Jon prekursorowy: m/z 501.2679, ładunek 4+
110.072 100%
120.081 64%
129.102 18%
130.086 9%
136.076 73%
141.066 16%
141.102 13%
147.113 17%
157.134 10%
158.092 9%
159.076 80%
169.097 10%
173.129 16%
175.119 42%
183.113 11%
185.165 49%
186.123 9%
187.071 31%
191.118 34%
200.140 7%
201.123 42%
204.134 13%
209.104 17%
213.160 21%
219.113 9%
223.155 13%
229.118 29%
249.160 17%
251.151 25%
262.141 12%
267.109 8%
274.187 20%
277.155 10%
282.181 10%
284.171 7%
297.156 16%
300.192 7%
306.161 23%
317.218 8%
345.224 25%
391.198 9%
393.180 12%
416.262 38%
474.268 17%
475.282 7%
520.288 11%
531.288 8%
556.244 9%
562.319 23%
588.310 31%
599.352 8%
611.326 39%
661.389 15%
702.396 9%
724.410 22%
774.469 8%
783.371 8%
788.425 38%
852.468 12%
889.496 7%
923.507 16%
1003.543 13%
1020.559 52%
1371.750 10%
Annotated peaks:
y1: 175.119
y3: 345.224
y4: 474.268
y5: 611.326
y6: 724.410
y7: 852.468
y8: 923.507
y9: 1020.559
y12: 1371.750
b2: 187.071
y1-NH3: 158.092
a2: 159.076
int. PA-CO: 141.102
int. PA: 169.097
int. AH: 209.104
int. HL-CO: 223.155
int. LY-CO: 249.160
int. HL: 251.151
int. HE: 267.109
int. LY: 277.155
int. PAQ: 297.156
int. PAHLT: 520.288
immonium H: 110.072
immonium Y: 136.076
Top candidate: DALYPAHLTPAQIHEGIR (high)
Chemical formula: C90H140N26O26; Precursor error: -0.4 ppm; Share of listed intensity explained: 49%; Backbone bonds with an ion: 10 of 17; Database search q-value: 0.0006; Order taken from the database: D1-A2, L3-A6, H7-T9, G16-I17

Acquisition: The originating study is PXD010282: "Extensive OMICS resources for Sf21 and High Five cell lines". Organisms in this study: Spodoptera frugiperda and Trichoplusia ni. Sample details: strain: Sf21; material: cells; extract: tryptic peptides, high pH reversed-phase prefractionated; method: MaxQuant Andromeda peak list, HCD FTMS. enzyme=trypsin. Processing: isotope clusters collapsed and converted to charge 1; other peaks left as measured.